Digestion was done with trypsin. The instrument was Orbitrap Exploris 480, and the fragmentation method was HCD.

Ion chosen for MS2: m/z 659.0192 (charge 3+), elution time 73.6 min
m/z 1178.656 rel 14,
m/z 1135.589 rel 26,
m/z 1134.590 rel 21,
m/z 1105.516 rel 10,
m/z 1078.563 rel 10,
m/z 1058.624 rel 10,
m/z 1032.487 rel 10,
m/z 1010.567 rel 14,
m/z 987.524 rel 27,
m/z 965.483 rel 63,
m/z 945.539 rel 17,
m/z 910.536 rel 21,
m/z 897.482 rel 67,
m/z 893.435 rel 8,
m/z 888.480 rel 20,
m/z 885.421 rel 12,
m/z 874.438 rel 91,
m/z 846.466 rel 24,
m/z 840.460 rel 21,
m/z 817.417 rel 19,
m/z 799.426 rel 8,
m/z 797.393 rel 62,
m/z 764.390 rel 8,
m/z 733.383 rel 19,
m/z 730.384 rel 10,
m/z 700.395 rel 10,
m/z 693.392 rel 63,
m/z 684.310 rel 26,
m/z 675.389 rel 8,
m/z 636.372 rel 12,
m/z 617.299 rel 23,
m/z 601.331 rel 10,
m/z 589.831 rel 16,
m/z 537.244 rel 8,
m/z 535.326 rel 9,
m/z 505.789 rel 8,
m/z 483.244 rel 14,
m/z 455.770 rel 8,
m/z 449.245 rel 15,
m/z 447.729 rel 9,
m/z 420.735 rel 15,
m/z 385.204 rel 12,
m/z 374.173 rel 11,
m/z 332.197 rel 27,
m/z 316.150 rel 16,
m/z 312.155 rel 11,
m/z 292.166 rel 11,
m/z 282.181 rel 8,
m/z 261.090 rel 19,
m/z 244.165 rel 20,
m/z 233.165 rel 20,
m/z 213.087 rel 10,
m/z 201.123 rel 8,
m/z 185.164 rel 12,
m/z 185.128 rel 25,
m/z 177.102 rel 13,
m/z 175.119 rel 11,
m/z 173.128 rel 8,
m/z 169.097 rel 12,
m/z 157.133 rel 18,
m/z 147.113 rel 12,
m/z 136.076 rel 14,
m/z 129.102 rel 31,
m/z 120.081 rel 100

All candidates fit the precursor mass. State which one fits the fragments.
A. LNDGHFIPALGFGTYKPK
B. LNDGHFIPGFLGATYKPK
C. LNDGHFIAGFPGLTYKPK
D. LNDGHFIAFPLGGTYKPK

LNDGHFIPALGFGTYKPK, listed as A. Matched b and y ions by option: 21 for A, 10 for B, 9 for C and 10 for D.

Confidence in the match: 0.99
Peak identities: y1 +K = 147.11; y2 +P = 244.17; y4 +YK = 535.33; y5 +T = 636.37; y6 +G = 693.39; y7 +F = 840.46; y7 2+ = 420.74; y8 +G = 897.48; y8 2+ = 449.25; y9 +L = 1010.57; y9 2+ = 505.79; y11 +PA = 1178.66; y11 2+ = 589.83; b5 = 537.24; b6 +F = 684.31; b7 +I = 797.39; b8 2+ +P = 447.73; b9 +A = 965.48; b9 2+ = 483.24; b10 +L = 1078.56; b11 +G = 1135.59; y1-H2O = 129.10; y6-H2O = 675.39; int AL-CO = 157.13; int PA = 169.10; int AL = 185.13; int IPA = 282.18; int YK = 292.17; imm F = 120.08; imm Y = 136.08